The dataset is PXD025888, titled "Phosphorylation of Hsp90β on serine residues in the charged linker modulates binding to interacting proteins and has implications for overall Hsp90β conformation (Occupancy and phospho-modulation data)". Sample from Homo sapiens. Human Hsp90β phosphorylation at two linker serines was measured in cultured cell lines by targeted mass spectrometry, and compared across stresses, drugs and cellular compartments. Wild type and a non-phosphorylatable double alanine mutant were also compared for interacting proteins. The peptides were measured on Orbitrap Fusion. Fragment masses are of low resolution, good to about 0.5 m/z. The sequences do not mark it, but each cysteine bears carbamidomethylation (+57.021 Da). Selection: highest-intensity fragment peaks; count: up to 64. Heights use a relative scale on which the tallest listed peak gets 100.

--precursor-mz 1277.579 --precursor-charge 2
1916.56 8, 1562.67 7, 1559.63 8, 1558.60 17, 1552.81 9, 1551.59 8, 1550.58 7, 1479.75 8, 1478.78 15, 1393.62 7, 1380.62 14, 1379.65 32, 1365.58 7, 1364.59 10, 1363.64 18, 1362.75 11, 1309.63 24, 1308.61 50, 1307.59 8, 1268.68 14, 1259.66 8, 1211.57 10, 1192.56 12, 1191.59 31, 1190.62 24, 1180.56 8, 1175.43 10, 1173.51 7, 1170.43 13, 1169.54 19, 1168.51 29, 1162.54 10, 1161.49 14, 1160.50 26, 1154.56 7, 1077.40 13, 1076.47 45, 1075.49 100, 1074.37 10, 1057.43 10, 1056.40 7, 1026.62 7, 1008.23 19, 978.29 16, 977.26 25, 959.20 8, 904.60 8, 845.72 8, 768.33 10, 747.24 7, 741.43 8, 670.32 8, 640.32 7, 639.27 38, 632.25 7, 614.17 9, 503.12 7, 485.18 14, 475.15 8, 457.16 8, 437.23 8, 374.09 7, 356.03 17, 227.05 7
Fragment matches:
639.27 y5
768.33 y6
1075.49 y9
1211.57 y10
1308.61 y11
1379.65 y12
1478.78 y13
904.60 y16^2+
1026.62 y18^2+
374.09 b3
503.12 b4
632.25 b5
747.24 b6
977.26 b8
1175.43 b10
1057.43 y9-18
1362.75 y12-17
227.05 b2-18
356.03 b3-18
485.18 b4-18
614.17 b5-18
959.20 b8-18
1558.60 b14-18
1191.59 b21-18^2+
475.15 a4
1268.68 precursor-18^2+
640.32 y5 isotope
978.29 b8 isotope
1076.47 y9 isotope
1309.63 y11 isotope
1380.62 y12 isotope
1479.75 y13 isotope
ID: EDEEEDDDVVAPK[Label:13C(6)15N(2)]PPIEPEEEK[Label:13C(6)15N(2)]
Confidence: 99%
Modified residues: a heavy SILAC label on K13 and a heavy SILAC label on K22
Formula: C95[13C]12H164N20[15N]4O47
Calculated monoisotopic mass: 2553.1465 Da
Explained intensity: 62%
Source protein: Cytoplasmic dynein 1 intermediate chain 2 (DYNC1I2, Q13409)
Residues: 170-191
Taxon: Homo sapiens
Precursor neutral mass: 2553.143 Da
Residues the ladder does not order: E1-E3, P14-I16, P18-K22